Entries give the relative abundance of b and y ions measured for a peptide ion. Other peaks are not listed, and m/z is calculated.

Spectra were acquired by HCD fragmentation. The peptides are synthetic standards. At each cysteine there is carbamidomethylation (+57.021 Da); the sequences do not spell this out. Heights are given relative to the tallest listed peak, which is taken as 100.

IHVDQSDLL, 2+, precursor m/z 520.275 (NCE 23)
132.102/35 = y1
245.186/15 = y2
251.150/3 = b2
297.156/2 = b5^2+
340.672/1 = b6^2+
350.219/4 = b3
360.213/1 = y3
398.185/19 = b7^2+
447.245/1 = y4
454.727/7 = b8^2+
465.246/2 = b4
593.304/8 = b5
680.336/5 = b6
795.363/100 = b7
908.447/63 = b8

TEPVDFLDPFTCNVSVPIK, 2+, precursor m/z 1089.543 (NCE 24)
147.113/5 = y1
231.098/9 = b2
260.197/1 = y2
328.150/6 = b3
357.250/86 = y3
427.219/7 = b4
456.318/7 = y4
542.246/8 = b5
543.350/13 = y5
631.334/1 = y11^2+
642.419/2 = y6
688.848/1 = y12^2+
689.314/19 = b6
756.461/3 = y7
802.398/18 = b7
818.924/1 = y14^2+
876.437/1 = y15^2+
916.492/7 = y8
917.425/22 = b8
974.498/100 = y17^2+
1014.478/1 = b9
1017.540/9 = y9
1039.019/1 = y18^2+
1161.546/2 = b10
1164.608/3 = y10
1261.661/97 = y11
1376.688/55 = y12
1489.772/22 = y13
1635.736/3 = b14
1636.840/12 = y14
1722.768/1 = b15
1751.867/12 = y15
1821.836/6 = b16
1850.936/2 = y16
1947.988/2 = y17

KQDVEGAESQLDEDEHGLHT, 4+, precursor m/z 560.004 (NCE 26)
120.066/49 = y1
129.066/3 = y2^2+
257.124/6 = y2
300.653/10 = b5^2+
329.164/14 = b6^2+
364.682/9 = b7^2+
372.188/7 = b3
429.204/13 = b8^2+
431.862/6 = y11^3+
460.872/12 = y12^3+
469.204/7 = y8^2+
471.256/32 = b4
472.720/13 = b9^2+
526.718/71 = y9^2+
583.260/100 = y10^2+
600.299/15 = b5
647.289/21 = y11^2+
657.320/54 = b6
690.805/75 = y12^2+
728.357/47 = b7
755.326/30 = y13^2+
819.356/7 = y15^2+
857.400/25 = b8
1052.428/5 = y9
1165.512/5 = y10